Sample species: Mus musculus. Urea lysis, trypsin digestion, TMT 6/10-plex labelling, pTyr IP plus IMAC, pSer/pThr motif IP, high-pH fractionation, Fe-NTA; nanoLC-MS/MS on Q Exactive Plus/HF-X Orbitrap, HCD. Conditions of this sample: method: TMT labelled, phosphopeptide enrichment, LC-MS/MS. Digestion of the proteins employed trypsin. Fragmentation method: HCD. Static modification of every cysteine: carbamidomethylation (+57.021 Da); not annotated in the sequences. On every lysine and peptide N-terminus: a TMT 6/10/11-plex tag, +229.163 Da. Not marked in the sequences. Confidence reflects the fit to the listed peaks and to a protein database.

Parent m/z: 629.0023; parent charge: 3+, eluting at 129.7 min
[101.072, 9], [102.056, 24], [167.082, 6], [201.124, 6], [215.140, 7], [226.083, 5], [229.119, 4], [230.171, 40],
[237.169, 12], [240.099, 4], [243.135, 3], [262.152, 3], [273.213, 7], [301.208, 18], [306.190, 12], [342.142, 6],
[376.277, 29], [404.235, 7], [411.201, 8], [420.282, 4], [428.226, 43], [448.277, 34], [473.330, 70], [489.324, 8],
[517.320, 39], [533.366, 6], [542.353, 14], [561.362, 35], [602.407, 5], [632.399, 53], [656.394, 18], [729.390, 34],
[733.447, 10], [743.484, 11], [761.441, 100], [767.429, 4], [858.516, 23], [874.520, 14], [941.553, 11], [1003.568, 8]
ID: AFLAELEQNS[Phospho]PK
P(correct): 99%
PTMs: phosphorylation on S10; Theoretical neutral mass: 1883.9800 Da; Explained intensity: 68%; Cleavages seen: 9 of 11; Species: Mus musculus; Precursor neutral mass: 1883.985 Da; Residues the ladder does not order: Q8-S10
Fragment matches:
101.072	imm Q
102.056	imm E
215.140	int EL-CO
230.171	cleaved tag
237.169	y2++
243.135	int EL
273.213	a1
301.208	b1
376.277	y1
420.282	a2
448.277	b2
473.330	y2
533.366	a3
542.353	y3-H3PO4
561.362	b3
632.399	b4
656.394	y4-H3PO4
733.447	a5
761.441	b5
874.520	b6
1003.568	b7